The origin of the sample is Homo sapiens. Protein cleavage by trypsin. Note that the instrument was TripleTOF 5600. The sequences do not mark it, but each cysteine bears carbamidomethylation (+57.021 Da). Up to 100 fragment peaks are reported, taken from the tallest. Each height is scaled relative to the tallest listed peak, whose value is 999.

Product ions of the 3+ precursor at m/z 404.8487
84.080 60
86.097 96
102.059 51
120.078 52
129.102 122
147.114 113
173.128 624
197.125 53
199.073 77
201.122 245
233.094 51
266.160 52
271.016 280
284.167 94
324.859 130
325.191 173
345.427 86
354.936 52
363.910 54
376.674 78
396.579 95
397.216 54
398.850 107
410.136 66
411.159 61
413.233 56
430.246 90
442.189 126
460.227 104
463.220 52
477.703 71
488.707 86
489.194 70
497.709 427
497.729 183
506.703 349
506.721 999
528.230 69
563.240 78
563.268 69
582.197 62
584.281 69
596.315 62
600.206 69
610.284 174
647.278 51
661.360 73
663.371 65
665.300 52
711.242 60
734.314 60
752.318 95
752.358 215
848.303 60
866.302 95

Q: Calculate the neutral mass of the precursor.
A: 1211.524 Da = 3 × (m/z − 1.00728).

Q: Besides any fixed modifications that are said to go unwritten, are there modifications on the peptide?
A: None to report.

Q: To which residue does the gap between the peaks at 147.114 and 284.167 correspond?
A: That is a gap of 137.053, so it matches histidine (H) (residue mass 137.059).

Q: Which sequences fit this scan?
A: SLEMSHDEHK (99%)

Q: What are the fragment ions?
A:
imm(K-NH3) 84.08
imm(L/I) 86.10
y1-H2O 129.10
y1 147.11
a2 173.13
b2 201.12
y2-H2O 266.16
y2 284.17
y6(2+) 376.67
precursor-H2O(3+) 398.85
y7(2+) 442.19
y8-H2O(2+) 497.71
y8(2+) 506.70
y5-H2O 647.28
y5 665.30
y6-H2O 734.31
y6 752.32